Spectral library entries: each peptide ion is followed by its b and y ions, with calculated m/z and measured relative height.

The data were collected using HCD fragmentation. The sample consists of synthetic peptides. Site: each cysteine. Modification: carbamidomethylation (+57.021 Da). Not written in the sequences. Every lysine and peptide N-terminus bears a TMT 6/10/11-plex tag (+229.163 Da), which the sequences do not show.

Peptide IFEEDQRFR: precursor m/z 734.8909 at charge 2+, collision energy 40
175.119 ... 500 = y1+ | 303.677 ... 50 = y4++ | 322.187 ... 320 = y2+ | 343.254 ... 1000 = b1+ | 425.712 ... 20 = y6++
478.288 ... 60 = y3+ | 490.323 ... 380 = b2+ | 574.301 ... 140 = b7++ | 606.347 ... 490 = y4+ | 619.365 ... 520 = b3+
647.835 ... 60 = b8++ | 721.374 ... 70 = y5+ | 748.408 ... 350 = b4+ | 850.417 ... 30 = y6+ | 863.435 ... 880 = b5+
991.493 ... 130 = b6+ | 1126.528 ... 60 = y8+ | 1147.594 ... 20 = b7+

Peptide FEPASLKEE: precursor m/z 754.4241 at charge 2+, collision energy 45
148.060 ... 20 = y1+ | 377.239 ... 1000 = b1+ | 506.281 ... 910 = b2+ | 603.334 ... 150 = b3+ | 616.376 ... 30 = b7++
634.361 ... 340 = y3+ | 674.371 ... 170 = b4+ | 747.445 ... 150 = y4+ | 761.403 ... 230 = b5+ | 834.477 ... 160 = y5+
874.487 ... 60 = b6+ | 905.514 ... 70 = y6+ | 1002.567 ... 270 = y7+ | 1131.609 ... 40 = y8+

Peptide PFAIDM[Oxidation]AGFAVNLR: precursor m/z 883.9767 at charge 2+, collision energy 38
175.119 ... 690 = y1+ | 288.203 ... 140 = y2+ | 327.223 ... 50 = b1+ | 402.246 ... 100 = y3+ | 474.291 ... 780 = b2+
501.314 ... 90 = y4+ | 545.328 ... 1000 = b3+ | 572.352 ... 100 = y5+ | 658.413 ... 390 = b4+ | 719.420 ... 50 = y6+
773.440 ... 760 = b5+ | 776.441 ... 170 = y7+ | 847.478 ... 290 = y8+ | 920.475 ... 40 = b6+ | 991.512 ... 20 = b7+
994.514 ... 40 = y9+ | 1048.533 ... 80 = b8+ | 1195.602 ... 20 = b9+

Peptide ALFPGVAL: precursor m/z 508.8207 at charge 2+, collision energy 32
132.102 ... 170 = y1+ | 203.139 ... 300 = y2+ | 301.207 ... 30 = b1+ | 414.291 ... 150 = b2+ | 456.282 ... 30 = y5+
561.360 ... 450 = b3+ | 715.434 ... 1000 = b5+ | 716.434 ... 300 = y7+ | 814.502 ... 290 = b6+ | 885.540 ... 70 = b7+

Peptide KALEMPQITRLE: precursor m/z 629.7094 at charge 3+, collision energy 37
148.060 ... 30 = y1+ | 261.145 ... 50 = y2+ | 294.218 ... 130 = b1++ | 329.736 ... 250 = b2++ | 386.278 ... 270 = b3++
417.246 ... 30 = y3+ | 428.748 ... 100 = y7++ | 450.800 ... 1000 = b4++ | 516.320 ... 540 = b5++ | 518.293 ... 80 = y4+
564.846 ... 70 = b6++ | 587.428 ... 30 = b1+ | 628.875 ... 410 = b7++ | 631.377 ... 110 = y5+ | 658.465 ... 40 = b2+
685.418 ... 70 = b8++ | 735.941 ... 60 = b9++ | 759.436 ... 80 = y6+ | 771.549 ... 20 = b3+ | 856.489 ... 420 = y7+
900.592 ... 110 = b4+ | 987.529 ... 130 = y8+ | 1031.632 ... 50 = b5+ | 1116.572 ... 70 = y9+ | 1229.656 ... 20 = y10+
1300.693 ... 40 = y11+